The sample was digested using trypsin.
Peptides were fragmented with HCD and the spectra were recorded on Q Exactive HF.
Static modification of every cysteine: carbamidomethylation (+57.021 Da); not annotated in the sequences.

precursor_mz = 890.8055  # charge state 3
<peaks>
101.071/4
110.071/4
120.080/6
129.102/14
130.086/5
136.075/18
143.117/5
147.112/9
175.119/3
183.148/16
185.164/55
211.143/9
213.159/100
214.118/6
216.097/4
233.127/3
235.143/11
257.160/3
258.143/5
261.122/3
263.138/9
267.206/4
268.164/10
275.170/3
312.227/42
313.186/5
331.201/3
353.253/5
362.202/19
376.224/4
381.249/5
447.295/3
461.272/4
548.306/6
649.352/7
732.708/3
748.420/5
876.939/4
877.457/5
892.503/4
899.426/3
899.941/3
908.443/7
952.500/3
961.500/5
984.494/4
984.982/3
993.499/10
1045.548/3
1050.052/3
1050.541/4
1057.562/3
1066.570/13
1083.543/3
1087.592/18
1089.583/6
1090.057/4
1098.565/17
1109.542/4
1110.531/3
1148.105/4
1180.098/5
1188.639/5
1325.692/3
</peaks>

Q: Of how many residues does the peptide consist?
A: 25 residues long.

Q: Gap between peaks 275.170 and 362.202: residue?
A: It works out to 87.032, which fits serine (S) (residue mass 87.032).

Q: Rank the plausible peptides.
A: VIVYPIGIGQTGM[Oxidation]HTPLEVTSVSQK
Certainty: 0.99
Runners-up: none in contention

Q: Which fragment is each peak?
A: 101.071 -> Imm-Q, 110.071 -> Imm-H, 129.102 -> y1-H2O, 130.086 -> y1-NH3, 136.075 -> Imm-Y, 147.112 -> y1, 183.148 -> int. PI-CO, 185.164 -> a2, 211.143 -> int. PI, 213.159 -> b2, 216.097 -> int. SQ, 233.127 -> int. YP-CO, 235.143 -> int. VY-CO, 257.160 -> y2-H2O, 258.143 -> y2-NH3, 261.122 -> int. YP, 263.138 -> int. VY, 268.164 -> int. PIG, 275.170 -> y2, 312.227 -> b3, 362.202 -> y3, 376.224 -> int. IVY, 381.249 -> int. PIGI, 461.272 -> y4, 548.306 -> y5, 649.352 -> y6, 748.420 -> y7, 877.457 -> y8, 899.941 -> y17-NH3²⁺, 908.443 -> y17²⁺, 961.500 -> y19-CH4SO²⁺, 984.494 -> y19-H2O²⁺, 984.982 -> y19-NH3²⁺, 993.499 -> y19²⁺, 1050.052 -> y20²⁺, 1066.570 -> y21-CH4SO²⁺, 1087.592 -> y10, 1090.057 -> y21-NH3²⁺, 1098.565 -> y21²⁺, 1148.105 -> y22-CH4SO²⁺, 1180.098 -> y22²⁺, 1188.639 -> y11, 1325.692 -> y12

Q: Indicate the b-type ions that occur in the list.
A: b2 and b3.

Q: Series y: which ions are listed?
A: y1, y2, y3, y4, y5, y6, y7, y8, y10, y11, y12, y17, y19, y20, y21 and y22.

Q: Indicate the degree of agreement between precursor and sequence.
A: Using the theoretical m/z of 890.8106, one obtains an error of -5.7 ppm.